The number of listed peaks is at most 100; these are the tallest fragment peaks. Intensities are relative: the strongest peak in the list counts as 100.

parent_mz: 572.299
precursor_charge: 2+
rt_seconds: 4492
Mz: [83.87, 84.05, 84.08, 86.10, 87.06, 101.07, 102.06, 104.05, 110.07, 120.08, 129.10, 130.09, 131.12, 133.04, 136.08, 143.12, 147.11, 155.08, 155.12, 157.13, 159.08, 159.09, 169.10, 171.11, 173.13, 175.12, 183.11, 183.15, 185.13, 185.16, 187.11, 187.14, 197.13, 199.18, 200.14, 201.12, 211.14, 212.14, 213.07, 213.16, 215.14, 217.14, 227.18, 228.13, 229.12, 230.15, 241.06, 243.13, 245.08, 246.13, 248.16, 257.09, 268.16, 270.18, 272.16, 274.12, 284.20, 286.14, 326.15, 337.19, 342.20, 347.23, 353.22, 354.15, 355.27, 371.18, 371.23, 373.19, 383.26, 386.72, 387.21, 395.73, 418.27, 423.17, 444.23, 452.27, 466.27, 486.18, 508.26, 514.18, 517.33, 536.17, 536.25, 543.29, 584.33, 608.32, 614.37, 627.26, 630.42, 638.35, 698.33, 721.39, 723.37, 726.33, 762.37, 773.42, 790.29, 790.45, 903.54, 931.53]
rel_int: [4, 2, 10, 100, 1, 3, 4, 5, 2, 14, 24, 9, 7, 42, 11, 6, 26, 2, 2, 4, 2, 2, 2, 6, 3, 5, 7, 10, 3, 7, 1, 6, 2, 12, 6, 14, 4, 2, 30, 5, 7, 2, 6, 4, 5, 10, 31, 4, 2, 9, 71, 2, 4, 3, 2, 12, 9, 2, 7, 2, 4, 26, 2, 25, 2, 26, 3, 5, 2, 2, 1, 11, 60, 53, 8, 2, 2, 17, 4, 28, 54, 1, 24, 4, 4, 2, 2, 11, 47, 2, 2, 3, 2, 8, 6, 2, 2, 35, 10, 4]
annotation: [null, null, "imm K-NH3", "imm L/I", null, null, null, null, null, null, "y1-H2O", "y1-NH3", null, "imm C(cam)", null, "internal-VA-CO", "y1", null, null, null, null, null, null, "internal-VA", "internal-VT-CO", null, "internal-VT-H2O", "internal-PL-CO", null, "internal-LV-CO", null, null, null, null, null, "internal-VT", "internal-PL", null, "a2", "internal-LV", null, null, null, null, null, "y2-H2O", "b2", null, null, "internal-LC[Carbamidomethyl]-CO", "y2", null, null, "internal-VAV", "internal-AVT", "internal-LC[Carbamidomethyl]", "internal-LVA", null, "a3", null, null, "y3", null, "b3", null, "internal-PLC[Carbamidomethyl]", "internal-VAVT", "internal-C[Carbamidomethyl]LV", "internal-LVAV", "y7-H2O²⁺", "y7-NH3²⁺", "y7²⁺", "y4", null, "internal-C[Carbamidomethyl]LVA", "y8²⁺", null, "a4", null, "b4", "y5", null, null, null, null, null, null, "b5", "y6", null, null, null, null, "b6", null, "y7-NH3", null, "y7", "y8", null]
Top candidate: C[Pyro-carbamidomethyl]PLC[Carbamidomethyl]LVAVTK (prob. 0.75)
Precursor neutral mass: 1142.583 Da

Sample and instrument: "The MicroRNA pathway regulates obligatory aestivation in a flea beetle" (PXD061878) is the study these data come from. The sample originates from Psylliodes chrysocephalus. Experimental condition: material: whole body, adult females (pool of 4). Enzyme used for proteolysis: trypsin. Recorded with HCD fragmentation (instrument: Q Exactive).